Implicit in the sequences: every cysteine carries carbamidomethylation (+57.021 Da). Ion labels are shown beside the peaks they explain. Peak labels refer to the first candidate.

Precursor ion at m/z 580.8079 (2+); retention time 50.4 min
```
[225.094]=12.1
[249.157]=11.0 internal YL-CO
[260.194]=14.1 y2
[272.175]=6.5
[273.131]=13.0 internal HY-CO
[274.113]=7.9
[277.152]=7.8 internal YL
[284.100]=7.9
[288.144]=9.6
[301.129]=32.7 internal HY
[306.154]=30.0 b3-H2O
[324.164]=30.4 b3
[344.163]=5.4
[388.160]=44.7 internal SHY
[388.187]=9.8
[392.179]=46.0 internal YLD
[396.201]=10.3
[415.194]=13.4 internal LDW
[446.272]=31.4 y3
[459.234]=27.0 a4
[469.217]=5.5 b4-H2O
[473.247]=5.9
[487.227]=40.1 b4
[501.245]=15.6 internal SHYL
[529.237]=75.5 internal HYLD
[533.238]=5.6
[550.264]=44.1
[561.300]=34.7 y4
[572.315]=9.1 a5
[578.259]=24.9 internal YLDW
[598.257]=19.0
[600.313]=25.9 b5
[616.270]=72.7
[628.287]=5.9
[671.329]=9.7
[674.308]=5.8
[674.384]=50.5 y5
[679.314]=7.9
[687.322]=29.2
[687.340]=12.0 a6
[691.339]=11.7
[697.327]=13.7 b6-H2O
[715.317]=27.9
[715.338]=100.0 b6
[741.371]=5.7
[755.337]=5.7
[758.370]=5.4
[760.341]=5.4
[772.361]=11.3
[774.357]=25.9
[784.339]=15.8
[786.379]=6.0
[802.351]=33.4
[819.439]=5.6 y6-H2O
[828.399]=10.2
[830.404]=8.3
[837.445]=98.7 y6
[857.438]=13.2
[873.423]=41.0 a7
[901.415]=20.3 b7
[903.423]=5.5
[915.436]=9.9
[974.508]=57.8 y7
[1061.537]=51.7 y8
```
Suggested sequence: VSHYLDWIK
Probability correct: 0.99
Modifications: none | Formula: C56H81N13O14 | Calculated monoisotopic mass: 1159.6026 Da | Share of listed intensity explained: 67% | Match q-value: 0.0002 | Precursor neutral mass: 1159.601 Da

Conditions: Proteolysis was carried out with trypsin. Instrument = timsTOF Pro.